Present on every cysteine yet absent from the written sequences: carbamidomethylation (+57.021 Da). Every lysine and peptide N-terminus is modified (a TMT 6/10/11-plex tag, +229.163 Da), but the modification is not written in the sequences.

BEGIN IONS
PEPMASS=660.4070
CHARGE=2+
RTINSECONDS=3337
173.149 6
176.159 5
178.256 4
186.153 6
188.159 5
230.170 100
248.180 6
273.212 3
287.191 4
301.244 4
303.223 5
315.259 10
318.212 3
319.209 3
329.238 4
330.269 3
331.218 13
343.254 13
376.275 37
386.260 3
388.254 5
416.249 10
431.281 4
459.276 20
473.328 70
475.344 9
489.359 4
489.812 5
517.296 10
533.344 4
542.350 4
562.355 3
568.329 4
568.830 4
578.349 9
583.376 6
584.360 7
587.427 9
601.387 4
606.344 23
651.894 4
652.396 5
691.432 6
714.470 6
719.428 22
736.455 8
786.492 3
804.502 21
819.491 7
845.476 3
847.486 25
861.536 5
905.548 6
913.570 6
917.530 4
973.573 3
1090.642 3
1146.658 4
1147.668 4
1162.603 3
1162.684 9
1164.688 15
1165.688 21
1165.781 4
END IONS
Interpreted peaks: tag ion = 230.170 | a1 = 303.223 | b1 = 331.218 | y1 = 376.275 | b2 = 459.276 | y2 = 473.328 | a3 = 578.349 | y3-H2O = 583.376 | y3-NH3 = 584.360 | y3 = 601.387 | b3 = 606.344 | precursor-NH3++ = 651.894 | precursor-NH3++ M+1 = 652.396 | a4 = 691.432 | y4 = 714.470 | b4 = 719.428 | a5 = 819.491 | b5 = 847.486 | y5 = 861.536
Sequences that fit: {"TQFLQPK": "99%"}
Modifications: only the fixed ones
Calculated monoisotopic mass: 1318.8015 Da
Precursor mass error: -1.5 ppm
Explained intensity: 58%
Bond coverage: 6 of 6
Stretches of unproven order: none

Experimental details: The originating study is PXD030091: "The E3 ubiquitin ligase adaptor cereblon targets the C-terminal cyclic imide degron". Species listed for the study: Homo sapiens and Bos taurus. The study maps C-terminal cyclic imide post-translational modifications in proteins and tests whether the E3 ligase adaptor cereblon recognises them as degrons. Proteomes of tissues (red blood cells, bovine lens) and human cell lines were profiled by TMT-labelled quantitative proteomics to see how cereblon regulates these modifications globally. Sample details: strain: MM.1S; material: cells. Cleavage enzyme: trypsin. Instrument = Orbitrap Fusion Lumos; fragmentation = HCD.